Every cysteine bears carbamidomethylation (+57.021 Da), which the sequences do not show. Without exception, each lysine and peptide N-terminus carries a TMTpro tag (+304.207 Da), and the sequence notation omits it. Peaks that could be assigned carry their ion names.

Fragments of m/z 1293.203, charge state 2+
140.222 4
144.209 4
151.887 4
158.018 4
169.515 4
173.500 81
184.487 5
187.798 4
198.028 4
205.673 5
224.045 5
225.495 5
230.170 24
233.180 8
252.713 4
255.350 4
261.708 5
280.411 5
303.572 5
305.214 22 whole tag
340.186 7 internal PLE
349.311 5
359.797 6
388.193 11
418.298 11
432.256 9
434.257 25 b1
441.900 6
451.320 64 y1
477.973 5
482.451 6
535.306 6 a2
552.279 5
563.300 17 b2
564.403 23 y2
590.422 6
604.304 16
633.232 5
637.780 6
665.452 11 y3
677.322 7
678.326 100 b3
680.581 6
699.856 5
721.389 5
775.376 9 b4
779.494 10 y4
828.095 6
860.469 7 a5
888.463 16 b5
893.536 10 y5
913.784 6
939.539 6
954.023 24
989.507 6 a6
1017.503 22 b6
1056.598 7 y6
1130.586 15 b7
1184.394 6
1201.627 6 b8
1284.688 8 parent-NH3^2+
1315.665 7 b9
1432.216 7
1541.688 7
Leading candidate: EEDPLELANTLYNNTIK, 0.99
Elemental formula: C102[13C]14H187N23[15N]4O38
Theoretical neutral mass: 2584.3881 Da
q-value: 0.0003
Observed mass: 2584.391 Da

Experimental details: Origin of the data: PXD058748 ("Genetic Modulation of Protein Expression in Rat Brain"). The biological source of the sample is Rattus norvegicus. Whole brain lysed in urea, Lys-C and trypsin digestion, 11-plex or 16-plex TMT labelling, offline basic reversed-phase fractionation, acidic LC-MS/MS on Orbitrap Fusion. Protein digestion was performed with trypsin. The measurements used Orbitrap Fusion as the mass spectrometer and HCD for fragmentation.